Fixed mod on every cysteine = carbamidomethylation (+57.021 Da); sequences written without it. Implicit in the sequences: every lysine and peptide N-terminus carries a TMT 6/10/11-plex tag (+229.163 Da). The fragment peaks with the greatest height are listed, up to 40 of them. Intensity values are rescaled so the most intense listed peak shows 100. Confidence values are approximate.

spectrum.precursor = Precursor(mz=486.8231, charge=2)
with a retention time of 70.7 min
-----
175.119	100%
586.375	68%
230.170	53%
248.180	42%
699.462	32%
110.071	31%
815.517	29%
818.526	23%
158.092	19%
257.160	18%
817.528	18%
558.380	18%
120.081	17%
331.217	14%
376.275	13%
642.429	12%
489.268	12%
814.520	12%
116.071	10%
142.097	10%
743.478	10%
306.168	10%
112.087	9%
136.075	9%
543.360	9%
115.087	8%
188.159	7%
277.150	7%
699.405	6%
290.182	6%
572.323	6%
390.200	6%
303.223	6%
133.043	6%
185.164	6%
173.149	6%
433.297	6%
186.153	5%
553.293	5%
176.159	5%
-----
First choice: TVGVIVR
Reliability: secure, 98%
Other possibilities: none in contention
Formula: C41[13C]4H82N11[15N]O11
Calculated mass: 971.6331 Da
Precursor mass error: -1.4 ppm
Cleavages seen: 5 of 6
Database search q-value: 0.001
From protein: Transcription elongation factor SPT5 (Supt5h, O55201)
Order not fixed by the main ion series: G3-V4
Fragment ions: R-17 immonium (112.087), y1-17 (158.092), y1 (175.119), cleaved tag (230.170), y2-17 (257.160), a1 (303.223), b1 (331.217), y5 (543.360), a4 (558.380), b4 (586.375), y6 (642.429), b5 (699.462)

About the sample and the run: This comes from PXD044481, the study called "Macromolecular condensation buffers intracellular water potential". The biological material was derived from Mus musculus. Sample conditions: material: primary lung fibroblasts; tmt channels: control, hypoosmotic, hyperosmotic, low temperature, high temperature (duplicates) mixed in one run. Proteins were cut into peptides with trypsin. Instrument: Q Exactive, HCD.